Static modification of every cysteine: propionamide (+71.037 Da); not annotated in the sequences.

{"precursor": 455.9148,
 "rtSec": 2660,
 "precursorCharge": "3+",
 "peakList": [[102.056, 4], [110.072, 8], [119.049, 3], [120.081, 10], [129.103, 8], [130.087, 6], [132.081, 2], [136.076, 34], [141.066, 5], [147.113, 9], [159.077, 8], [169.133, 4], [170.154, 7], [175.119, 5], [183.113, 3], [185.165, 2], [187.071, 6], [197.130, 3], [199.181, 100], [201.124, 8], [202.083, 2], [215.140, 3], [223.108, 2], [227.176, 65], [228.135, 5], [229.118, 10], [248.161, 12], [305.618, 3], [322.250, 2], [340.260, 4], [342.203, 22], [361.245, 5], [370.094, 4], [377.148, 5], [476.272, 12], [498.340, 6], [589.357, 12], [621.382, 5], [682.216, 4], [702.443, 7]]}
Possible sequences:
* GELNSYLIDITK (near certain, 99%)
Error: +2.8 ppm
Matched intensity: 34%
Bond coverage: 7 of 11
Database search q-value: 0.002
Observed mass: 1364.723 Da
Assigned peaks: 102.056 imm E; 129.103 y1-H2O; 130.087 y1-NH3; 136.076 imm Y; 147.113 y1; 159.077 a2; 187.071 b2; 248.161 y2; 342.203 internal LID; 361.245 y3; 476.272 y4; 589.357 y5; 702.443 y6

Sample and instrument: The proteins underwent trypsin digestion. Mass spectrometer: Q Exactive.